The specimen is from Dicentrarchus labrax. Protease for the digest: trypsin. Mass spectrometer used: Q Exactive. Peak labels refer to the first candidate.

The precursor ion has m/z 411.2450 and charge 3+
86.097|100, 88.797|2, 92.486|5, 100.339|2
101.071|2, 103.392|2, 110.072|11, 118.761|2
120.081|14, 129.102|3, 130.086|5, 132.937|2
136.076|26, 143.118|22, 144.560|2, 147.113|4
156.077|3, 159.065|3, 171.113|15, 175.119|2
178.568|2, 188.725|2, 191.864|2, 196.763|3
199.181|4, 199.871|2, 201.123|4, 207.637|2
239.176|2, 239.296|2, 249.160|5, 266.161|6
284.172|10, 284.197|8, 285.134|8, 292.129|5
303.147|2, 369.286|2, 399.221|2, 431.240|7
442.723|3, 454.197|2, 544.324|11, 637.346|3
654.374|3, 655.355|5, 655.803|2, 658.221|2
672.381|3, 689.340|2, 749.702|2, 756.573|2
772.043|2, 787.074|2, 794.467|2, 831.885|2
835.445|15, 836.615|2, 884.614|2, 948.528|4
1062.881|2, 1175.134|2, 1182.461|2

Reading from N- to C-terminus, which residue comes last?
Lysine (K).

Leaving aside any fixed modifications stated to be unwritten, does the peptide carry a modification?
None to report.

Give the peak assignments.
[(147.113, "y1"), (284.172, "y2"), (431.240, "y3"), (544.324, "y4"), (672.381, "y5"), (835.445, "y6"), (948.528, "y7"), (171.113, "b2"), (284.197, "b3"), (129.102, "y1-H2O"), (130.086, "y1-NH3"), (266.161, "y2-H2O"), (655.355, "y5-NH3"), (143.118, "a2"), (285.134, "internal FH"), (292.129, "internal YQ"), (86.097, "L/I immonium"), (101.071, "Q immonium"), (110.072, "H immonium"), (120.081, "F immonium"), (136.076, "Y immonium")]

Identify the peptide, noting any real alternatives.
LGLLYQLFHK
ID confidence: very strong, 99%
Other possibilities: nothing close

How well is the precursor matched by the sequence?
Calculation gives m/z 411.2448, hence an error of +0.6 ppm.

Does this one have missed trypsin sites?
No.